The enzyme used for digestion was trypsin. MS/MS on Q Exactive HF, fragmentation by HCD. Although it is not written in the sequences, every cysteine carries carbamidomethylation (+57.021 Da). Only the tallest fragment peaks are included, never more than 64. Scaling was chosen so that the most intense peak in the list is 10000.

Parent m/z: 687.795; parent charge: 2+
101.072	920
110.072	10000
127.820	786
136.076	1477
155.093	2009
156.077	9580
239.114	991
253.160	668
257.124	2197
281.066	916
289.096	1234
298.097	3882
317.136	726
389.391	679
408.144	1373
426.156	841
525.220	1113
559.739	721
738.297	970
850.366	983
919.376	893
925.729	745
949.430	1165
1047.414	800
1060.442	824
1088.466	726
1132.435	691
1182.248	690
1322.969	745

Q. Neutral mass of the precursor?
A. The calculation (m/z − 1.00728) × 2 returns 1373.575 Da.

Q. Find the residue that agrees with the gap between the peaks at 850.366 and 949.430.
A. The residue matching the gap of 99.064 is valine (V), residue mass 99.068.

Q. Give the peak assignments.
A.
- 156.077: y1
- 257.124: y2
- 850.366: y8
- 949.430: y9
- 298.097: b2
- 426.156: b3
- 525.220: b4
- 919.376: b8
- 1047.414: b9
- 559.739: b10(2+)
- 239.114: y2-18
- 408.144: b3-18
- 738.297: b7-18
- 289.096: CQ internal
- 101.072: Q immonium
- 110.072: H immonium
- 136.076: Y immonium

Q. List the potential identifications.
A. HCQVGSSYQATH
Confidence: 0.99
Other contenders: none close

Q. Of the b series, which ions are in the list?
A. b2, b3, b4, b8, b9 and b10.

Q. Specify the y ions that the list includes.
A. y1, y2, y8 and y9.

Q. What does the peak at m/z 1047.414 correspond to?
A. The ion b9 accounts for m/z 1047.414: the first 9 residues (HCQVGSSYQ), charge 1+.